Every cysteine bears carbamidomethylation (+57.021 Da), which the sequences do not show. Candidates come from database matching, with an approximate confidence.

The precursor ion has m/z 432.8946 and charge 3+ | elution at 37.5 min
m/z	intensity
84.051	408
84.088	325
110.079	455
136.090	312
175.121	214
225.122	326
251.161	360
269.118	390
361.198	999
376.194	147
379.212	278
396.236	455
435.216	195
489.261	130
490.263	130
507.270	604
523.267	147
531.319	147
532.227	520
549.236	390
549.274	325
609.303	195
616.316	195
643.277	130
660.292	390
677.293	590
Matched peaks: 175.121 y1, 549.236 y4, 677.293 y5, 379.212 b3, 507.270 b4, 532.227 y4-NH3, 361.198 b3-H2O, 489.261 b4-H2O
Call: HLQQLQNMER
Confidence: probable, 90%
Error: +16.6 ppm
Matched intensity: 43%

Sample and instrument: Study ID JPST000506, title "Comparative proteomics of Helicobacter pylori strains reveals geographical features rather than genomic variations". Sample details: organism: Helicobacter pylori. Digestion enzyme: trypsin.